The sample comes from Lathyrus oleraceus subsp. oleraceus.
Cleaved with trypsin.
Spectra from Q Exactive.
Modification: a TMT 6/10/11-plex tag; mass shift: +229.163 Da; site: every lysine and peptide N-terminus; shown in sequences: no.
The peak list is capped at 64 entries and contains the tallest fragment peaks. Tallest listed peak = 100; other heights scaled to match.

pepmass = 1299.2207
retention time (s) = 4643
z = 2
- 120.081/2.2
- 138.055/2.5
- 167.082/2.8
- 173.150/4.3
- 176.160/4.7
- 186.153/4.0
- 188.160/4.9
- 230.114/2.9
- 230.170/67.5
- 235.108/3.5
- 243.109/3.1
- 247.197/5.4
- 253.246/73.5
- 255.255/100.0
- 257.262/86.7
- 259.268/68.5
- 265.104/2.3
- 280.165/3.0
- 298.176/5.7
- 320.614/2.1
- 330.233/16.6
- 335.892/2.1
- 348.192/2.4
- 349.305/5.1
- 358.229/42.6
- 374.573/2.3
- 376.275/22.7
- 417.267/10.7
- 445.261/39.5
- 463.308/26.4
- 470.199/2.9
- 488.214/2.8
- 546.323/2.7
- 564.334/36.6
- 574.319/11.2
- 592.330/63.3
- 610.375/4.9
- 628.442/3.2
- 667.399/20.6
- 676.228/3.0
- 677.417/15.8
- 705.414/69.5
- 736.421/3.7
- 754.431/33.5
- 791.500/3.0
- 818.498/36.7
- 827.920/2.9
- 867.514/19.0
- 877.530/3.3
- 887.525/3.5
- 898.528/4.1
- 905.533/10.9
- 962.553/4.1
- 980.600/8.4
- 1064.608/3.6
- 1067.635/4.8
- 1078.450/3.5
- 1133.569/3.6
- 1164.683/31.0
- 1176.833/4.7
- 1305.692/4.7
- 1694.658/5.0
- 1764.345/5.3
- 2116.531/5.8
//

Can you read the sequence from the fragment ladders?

The neutral mass is 2596.427 Da for the 2+ precursor at m/z 1299.2207.

y ions in order from the C-terminus, measured from water plus a proton (19.018):
y1 376.275: +357.257 = K(+229.16)
y2 463.308: +87.033 = S
y3 610.375: +147.067 = F
y4 667.399: +57.024 = G
y5 754.431: +87.032 = S
y6 867.514: +113.083 = L/I
y7 980.600: +113.086 = L/I
y8 1067.635: +87.035 = S
y9 1164.683: +97.048 = P
Interval from the last y ion to the full peptide (MH+): 1432.75 = a stretch that the mass alone does not identify

We read the b series from the N-terminus, starting from a proton (1.007):
b1 358.229: +357.222 = Q with the terminal +229.16
b2 445.261: +87.032 = S
b3 592.330: +147.069 = F
b4 705.414: +113.084 = L/I
b5 818.498: +113.084 = L/I
b6 905.533: +87.035 = S
b7 962.553: +57.020 = G
b? 1305.692: +343.139 = a stretch that the mass alone does not identify

From b 1305.692, y 1164.683 and the neutral mass: 128.07 = Q

Together the steps give QSFLLSG[gap 343.139]QPSLLSGFSK, with each open stretch written as its mass. L is written for L/I.

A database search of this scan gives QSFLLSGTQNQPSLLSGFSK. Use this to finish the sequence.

Gap 343.139 -> TQN (343.149)
Its calculated mass is 2596.427 Da, and the precursor gives 2596.427.

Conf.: 0.99
Explained peaks: 120.081 = immonium F | 230.114 = internal TQ | 230.170 = cleaved tag | 235.108 = internal SF | 243.109 = internal QN | 280.165 = internal PSL-H2O | 298.176 = internal PSL | 330.233 = a1 | 348.192 = internal SFL | 358.229 = b1 | 376.275 = y1 | 417.267 = a2 | 445.261 = b2 | 463.308 = y2 | 564.334 = a3 | 574.319 = b3-H2O | 592.330 = b3 | 610.375 = y3 | 667.399 = y4 | 677.417 = a4 | 705.414 = b4 | 736.421 = y5-H2O | 754.431 = y5 | 818.498 = b5 | 867.514 = y6 | 877.530 = a6 | 887.525 = b6-H2O | 905.533 = b6 | 962.553 = b7 | 980.600 = y7 | 1067.635 = y8 | 1164.683 = y9 | 1305.692 = b10